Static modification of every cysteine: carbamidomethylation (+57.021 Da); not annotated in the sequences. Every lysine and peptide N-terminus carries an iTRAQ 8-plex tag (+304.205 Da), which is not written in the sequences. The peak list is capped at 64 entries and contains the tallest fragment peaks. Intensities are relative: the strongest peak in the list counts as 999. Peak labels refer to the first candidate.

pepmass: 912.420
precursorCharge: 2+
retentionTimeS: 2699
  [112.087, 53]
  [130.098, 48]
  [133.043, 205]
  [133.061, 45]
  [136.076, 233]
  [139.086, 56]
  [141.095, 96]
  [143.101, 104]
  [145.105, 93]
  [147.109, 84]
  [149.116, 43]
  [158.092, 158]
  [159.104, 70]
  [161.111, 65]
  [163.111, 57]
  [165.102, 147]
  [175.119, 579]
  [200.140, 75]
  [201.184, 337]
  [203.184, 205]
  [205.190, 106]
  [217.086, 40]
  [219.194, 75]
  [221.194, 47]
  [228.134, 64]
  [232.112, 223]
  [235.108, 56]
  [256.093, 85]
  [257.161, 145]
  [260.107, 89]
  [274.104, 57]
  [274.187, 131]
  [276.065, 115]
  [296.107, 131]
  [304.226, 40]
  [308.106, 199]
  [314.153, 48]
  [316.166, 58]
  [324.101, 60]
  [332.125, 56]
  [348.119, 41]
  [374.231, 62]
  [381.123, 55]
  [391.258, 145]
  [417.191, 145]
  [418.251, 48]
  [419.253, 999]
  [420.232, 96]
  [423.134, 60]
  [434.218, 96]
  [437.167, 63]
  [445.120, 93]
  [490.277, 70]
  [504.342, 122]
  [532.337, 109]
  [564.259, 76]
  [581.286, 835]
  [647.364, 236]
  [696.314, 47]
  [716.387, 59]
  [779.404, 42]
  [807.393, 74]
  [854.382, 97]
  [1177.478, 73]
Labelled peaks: 112.09 (Imm-R-NH3) | 133.04 (Imm-C(cam)) | 136.08 (Imm-Y) | 158.09 (y1-NH3+) | 175.12 (y1+) | 217.09 (int. TD) | 232.11 (int. CV-CO) | 256.09 (int. GTD-H2O) | 257.16 (y2-NH3+) | 260.11 (int. CV) | 274.10 (int. GTD) | 274.19 (y2+) | 276.07 (int. DC) | 296.11 (int. CY-CO) | 308.11 (int. FC) | 324.10 (int. CY) | 381.12 (int. CYG) | 391.26 (a1+) | 417.19 (y3-NH3+) | 419.25 (b1+) | 423.13 (int. DFC) | 434.22 (y3+) | 437.17 (int. YGTD) | 504.34 (a2+) | 532.34 (b2+) | 564.26 (y4-NH3+) | 581.29 (y4+) | 647.36 (b3+) | 696.31 (y5+) | 779.40 (a4+) | 807.39 (b4+) | 854.38 (y7+) | 1177.48 (y9+)
Interpretation: NIDCYGTDFCVR
Match confidence: 99%
Alternatives: none in contention
PTMs: only the fixed ones | Formula: C70[13C]7H118N21[15N]O25S2 | Calculated mass: 1822.8285 Da | Intensity explained: 69%

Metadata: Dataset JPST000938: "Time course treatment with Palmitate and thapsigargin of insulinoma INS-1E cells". Species: Rattus rattus. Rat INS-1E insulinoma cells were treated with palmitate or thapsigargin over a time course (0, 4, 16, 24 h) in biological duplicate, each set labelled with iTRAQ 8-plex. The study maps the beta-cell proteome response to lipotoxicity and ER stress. The sample: material: INS-1E insulinoma cells; strain: INS-1E. The sample was digested using trypsin. For these measurements the instrument was LTQ Orbitrap Velos and fragmentation was done by HCD.